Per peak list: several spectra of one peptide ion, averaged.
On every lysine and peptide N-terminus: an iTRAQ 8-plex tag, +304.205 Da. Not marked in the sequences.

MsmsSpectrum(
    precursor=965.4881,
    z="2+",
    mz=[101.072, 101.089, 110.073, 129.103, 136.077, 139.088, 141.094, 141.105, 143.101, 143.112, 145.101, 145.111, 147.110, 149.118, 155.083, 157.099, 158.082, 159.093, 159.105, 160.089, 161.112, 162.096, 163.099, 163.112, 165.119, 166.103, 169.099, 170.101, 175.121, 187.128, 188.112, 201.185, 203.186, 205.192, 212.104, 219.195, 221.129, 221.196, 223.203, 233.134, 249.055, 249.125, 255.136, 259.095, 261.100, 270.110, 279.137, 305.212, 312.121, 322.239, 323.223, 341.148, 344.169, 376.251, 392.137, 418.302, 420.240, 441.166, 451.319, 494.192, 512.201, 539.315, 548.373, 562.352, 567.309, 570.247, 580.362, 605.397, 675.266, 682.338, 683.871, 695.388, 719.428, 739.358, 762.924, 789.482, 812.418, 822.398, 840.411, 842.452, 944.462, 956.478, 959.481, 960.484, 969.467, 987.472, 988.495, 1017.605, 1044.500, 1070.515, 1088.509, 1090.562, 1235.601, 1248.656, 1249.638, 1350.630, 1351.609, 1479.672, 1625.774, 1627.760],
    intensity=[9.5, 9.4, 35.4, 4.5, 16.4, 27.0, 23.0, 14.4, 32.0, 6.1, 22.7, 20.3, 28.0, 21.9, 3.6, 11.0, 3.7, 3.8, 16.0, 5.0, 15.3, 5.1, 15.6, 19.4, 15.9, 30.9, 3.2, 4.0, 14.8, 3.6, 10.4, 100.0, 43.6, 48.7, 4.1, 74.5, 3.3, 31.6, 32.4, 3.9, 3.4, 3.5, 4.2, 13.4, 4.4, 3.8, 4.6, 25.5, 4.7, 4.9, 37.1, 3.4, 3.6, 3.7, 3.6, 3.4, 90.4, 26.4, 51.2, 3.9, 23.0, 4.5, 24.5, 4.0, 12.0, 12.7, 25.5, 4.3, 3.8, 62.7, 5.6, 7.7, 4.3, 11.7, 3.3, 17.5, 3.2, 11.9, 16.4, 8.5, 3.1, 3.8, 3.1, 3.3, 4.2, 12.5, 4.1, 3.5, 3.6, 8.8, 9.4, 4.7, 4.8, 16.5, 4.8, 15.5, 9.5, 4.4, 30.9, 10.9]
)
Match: DFDGTFTFDEK (near certain)
Modified residues: only the fixed ones
Chemical formula: C74[13C]14H128N18[15N]2O28
Share of listed intensity explained: 28%
Source protein: Protein YceI (yceI, P0A8X2)
Residues: 54-64
Residues whose order the peaks leave open: none
Fragment annotation:
- 305.212: tag ion
- 420.240: b1
- 451.319: y1
- 539.315: a2
- 562.352: y2-18
- 567.309: b2
- 580.362: y2
- 682.338: b3
- 695.388: y3
- 739.358: b4
- 812.418: a5
- 822.398: b5-18
- 840.411: b5
- 842.452: y4
- 956.478: p-18^2
- 959.481: a6
- 960.484: a6 iso1
- 969.467: b6-18
- 987.472: b6
- 1070.515: b7-18
- 1088.509: b7
- 1090.562: y6
- 1235.601: b8
- 1248.656: y8
- 1350.630: b9
- 1479.672: b10

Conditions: Source species: Escherichia coli. The technique used to fragment the peptides was HCD.